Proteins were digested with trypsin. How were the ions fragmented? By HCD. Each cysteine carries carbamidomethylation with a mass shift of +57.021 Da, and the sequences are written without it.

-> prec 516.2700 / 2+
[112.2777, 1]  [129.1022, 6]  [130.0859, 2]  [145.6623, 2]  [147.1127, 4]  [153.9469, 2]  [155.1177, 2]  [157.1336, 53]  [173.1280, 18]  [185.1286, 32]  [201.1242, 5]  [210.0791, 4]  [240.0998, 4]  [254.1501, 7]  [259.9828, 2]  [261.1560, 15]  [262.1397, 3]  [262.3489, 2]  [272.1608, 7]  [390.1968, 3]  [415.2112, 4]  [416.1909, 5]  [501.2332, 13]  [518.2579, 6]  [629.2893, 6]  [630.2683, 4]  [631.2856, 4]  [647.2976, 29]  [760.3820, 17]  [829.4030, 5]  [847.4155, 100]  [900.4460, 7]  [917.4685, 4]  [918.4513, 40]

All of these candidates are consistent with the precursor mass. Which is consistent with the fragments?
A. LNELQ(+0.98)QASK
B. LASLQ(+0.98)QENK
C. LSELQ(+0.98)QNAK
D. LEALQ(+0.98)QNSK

Option: B; peptide: LASLQ(+0.98)QENK. Matching the b and y ions to the spectrum gives 2 for A, 10 for B, 3 for C and 2 for D.

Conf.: probable
Annotated peaks: 129.1022: y1-H2O, 130.0859: y1-NH3, 147.1127: y1, 157.1336: a2, 173.1280: internal SL-CO, 185.1286: b2, 201.1242: internal SL, 254.1501: b3-H2O, 261.1560: y2, 272.1608: b3, 390.1968: y3, 415.2112: y7-H2O^2, 501.2332: y4-NH3, 518.2579: y4, 629.2893: y5-H2O, 630.2683: y5-NH3, 647.2976: y5, 760.3820: y6, 829.4030: y7-H2O, 847.4155: y7, 900.4460: y8-H2O, 918.4513: y8